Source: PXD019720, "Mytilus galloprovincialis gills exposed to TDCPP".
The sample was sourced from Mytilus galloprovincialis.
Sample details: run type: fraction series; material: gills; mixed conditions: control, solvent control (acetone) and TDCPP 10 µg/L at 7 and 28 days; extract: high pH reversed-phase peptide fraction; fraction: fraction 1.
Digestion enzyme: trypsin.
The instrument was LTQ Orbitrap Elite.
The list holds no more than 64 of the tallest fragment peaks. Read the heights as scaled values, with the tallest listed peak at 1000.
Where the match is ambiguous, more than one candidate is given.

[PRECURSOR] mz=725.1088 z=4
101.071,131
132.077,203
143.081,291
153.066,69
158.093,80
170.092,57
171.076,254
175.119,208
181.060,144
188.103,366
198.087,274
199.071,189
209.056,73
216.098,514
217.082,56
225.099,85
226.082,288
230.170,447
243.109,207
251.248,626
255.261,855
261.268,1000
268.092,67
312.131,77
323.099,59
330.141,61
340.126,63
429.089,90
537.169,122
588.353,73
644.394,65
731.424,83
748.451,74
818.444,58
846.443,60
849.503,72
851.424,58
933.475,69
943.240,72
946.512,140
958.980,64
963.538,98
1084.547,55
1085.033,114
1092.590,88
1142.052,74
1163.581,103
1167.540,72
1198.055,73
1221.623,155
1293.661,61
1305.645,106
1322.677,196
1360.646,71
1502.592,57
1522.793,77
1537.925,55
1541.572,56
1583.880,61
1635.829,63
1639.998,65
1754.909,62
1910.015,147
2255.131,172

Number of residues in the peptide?
It has 21 residues.

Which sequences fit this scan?
NTNQNASEETEK[+229.1629]TEENTSEK[+229.1629]R 99%

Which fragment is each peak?
175.119 y1
748.451 y4
849.503 y5
963.538 y6
1092.590 y7
1221.623 y8
1322.677 y9
1910.015 y12
1084.547 y14^2
2255.131 y15
1163.581 y16^2
216.098 b2
330.141 b3
158.093 y1-NH3
644.394 y3-NH3
731.424 y4-NH3
946.512 y6-NH3
1305.645 y9-NH3
198.087 b2-H2O
199.071 b2-NH3
312.131 b3-H2O
188.103 a2
588.353 internal-TEK[+229.1629]
101.071 immonium Q
230.170 tag ion